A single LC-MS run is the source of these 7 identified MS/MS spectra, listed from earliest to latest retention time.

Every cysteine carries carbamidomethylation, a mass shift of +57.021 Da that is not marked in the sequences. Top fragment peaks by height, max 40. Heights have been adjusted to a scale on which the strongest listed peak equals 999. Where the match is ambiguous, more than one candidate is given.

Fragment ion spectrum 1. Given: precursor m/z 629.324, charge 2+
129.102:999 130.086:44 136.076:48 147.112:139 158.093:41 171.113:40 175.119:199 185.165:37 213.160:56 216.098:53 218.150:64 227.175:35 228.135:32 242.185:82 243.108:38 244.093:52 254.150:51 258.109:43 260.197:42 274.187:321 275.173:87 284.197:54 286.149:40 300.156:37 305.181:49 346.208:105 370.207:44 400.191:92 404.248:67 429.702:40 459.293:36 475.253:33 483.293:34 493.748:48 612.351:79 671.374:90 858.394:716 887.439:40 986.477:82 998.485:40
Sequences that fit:
* ASIKPNEEDVR - 90%
Modifications: none
Chemical formula: C52H88N16O20
Matched intensity: 33%
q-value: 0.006
What each peak is:
y1-NH3 158.093
y1 175.119
b3-H2O 254.150
y2 274.187
y7^2 429.702
y8^2 493.748
y7 858.394

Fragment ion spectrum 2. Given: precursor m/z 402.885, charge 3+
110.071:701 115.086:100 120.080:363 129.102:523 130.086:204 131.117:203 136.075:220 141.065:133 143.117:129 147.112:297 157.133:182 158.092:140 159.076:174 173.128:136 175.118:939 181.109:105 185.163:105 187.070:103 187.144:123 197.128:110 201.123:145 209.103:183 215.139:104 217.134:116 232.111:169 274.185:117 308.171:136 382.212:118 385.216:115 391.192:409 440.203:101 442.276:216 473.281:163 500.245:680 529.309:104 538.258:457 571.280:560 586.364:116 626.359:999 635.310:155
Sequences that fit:
* LCVAHPSPAVR - 99%
Modifications: only the fixed ones
Chemical formula: C52H87N17O14S
Matched intensity: 34%
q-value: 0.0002
What each peak is:
immonium H 110.071
y1-NH3 158.092
y1 175.118
y2 274.185
int VAH 308.171
y7^2 382.212
y4 442.276
y5 529.309
y6 626.359
Likely also present: VREDAPFSER (3+, m/z 402.54): b3 385.216, y3 391.192, b4 500.245, y4 538.258, b5 571.280, y5 635.310

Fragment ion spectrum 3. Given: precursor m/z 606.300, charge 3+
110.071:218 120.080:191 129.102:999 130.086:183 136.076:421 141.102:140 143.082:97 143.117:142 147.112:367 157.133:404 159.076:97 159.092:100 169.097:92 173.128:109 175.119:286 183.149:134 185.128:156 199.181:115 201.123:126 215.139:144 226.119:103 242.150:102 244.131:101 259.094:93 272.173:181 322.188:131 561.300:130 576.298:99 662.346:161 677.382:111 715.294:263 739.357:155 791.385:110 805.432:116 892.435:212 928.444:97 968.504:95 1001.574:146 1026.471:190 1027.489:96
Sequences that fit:
* AERENDPLTETSVAER - 90%
Modifications: none
Chemical formula: C73H121N23O31
Matched intensity: 19%
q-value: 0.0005
What each peak is:
y1 175.119
y5 561.300
y6 662.346
b6 715.294
y7 791.385
y8 892.435
b9 1026.471

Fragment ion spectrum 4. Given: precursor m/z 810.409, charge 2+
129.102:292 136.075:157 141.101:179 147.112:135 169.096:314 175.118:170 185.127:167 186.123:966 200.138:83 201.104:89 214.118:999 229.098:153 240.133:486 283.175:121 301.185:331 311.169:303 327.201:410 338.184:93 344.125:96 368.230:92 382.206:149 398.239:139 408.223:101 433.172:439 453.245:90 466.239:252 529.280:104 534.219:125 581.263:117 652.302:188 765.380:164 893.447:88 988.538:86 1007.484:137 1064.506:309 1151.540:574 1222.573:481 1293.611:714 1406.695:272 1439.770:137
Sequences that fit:
* NVIAASGNQLADQYR - 99%
Modifications: none
Chemical formula: C68H110N22O24
Matched intensity: 62%
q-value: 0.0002
What each peak is:
immonium Y 136.075
y1 175.118
int IA 185.127
a2 186.123
b2 214.118
b3 327.201
y2 338.184
b4 398.239
y3 466.239
y4 581.263
y5 652.302
y6 765.380
y7 893.447
y8 1007.484
y9 1064.506
y10 1151.540
y11 1222.573
y12 1293.611
y13 1406.695
Likely also present: AAPAAAPAPAAKPVAAGAATISAPMPGK (3+, m/z 809.45): y1 147.112, b3 240.133, y3 301.185, b4 311.169, b5 382.206, b6 453.245, y5 529.280

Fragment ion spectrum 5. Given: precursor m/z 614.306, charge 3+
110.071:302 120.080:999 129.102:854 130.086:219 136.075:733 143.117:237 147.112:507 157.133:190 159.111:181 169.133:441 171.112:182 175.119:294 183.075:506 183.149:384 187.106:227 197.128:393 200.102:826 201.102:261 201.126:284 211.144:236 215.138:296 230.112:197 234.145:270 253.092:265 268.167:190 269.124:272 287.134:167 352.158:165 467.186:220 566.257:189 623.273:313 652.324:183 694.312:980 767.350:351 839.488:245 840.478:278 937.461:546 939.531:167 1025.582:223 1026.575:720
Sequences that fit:
* DHVDVGAPLGLDFDTAAK - 99%
Modifications: none
Chemical formula: C81H125N21O28
Matched intensity: 47%
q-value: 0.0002
What each peak is:
immonium H 110.071
immonium F 120.080
y1-H2O 129.102
y1-NH3 130.086
y1 147.112
y4-NH3^2 187.106
y2-NH3 201.126
b2 253.092
int PLG 268.167
b3 352.158
b4 467.186
b5 566.257
b6 623.273
y6 652.324
b7 694.312
y7 767.350
y9 937.461

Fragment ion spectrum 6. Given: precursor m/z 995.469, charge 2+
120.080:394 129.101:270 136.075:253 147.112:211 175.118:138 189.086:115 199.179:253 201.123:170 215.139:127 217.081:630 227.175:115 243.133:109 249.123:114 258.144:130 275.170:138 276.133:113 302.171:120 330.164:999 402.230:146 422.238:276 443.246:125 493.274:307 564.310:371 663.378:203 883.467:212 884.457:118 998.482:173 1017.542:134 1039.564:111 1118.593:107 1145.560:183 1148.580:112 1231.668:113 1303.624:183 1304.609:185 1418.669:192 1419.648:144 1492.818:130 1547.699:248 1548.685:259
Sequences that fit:
* TDLIEDGTFDGYVAAFQK - 90%
Modifications: none
Chemical formula: C90H132N20O31
Matched intensity: 76%
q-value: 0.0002
What each peak is:
immonium F 120.080
y1-H2O 129.101
immonium Y 136.075
y1 147.112
a2 189.086
int LI-CO 199.179
int IE-CO 215.139
b2 217.081
int LI 227.175
int IE 243.133
int TF 249.123
y2-NH3 258.144
y2 275.170
int FQ 276.133
a3 302.171
b3 330.164
y3 422.238
b4 443.246
y4 493.274
y5 564.310
y6 663.378
y8 883.467
y9 998.482
y10 1145.560
y12 1303.624
y14 1547.699

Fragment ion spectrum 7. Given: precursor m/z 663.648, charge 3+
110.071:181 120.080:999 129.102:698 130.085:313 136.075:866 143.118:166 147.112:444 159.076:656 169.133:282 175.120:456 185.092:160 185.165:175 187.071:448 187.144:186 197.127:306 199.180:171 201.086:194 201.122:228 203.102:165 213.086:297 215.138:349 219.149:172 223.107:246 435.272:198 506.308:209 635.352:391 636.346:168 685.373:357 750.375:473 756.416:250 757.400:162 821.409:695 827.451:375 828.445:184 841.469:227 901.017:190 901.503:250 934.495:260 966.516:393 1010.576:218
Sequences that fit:
* YSPDYTAEQLADEAFLR - 90%
Modifications: none
Chemical formula: C89H129N21O31
Matched intensity: 36%
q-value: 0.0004
What each peak is:
immonium F 120.080
immonium Y 136.075
y1 175.120
a2 223.107
y3 435.272
y4 506.308
y5 635.352
y6 750.375
y7 821.409
y8 934.495

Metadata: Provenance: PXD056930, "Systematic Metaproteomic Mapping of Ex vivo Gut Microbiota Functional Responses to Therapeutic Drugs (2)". Recorded for this sample: organism: human gut metagenome; material: feces (ex vivo cultured gut microbiota). The digesting enzyme was trypsin. The fragmentation method was HCD, and the measurements were made on Orbitrap Exploris 480.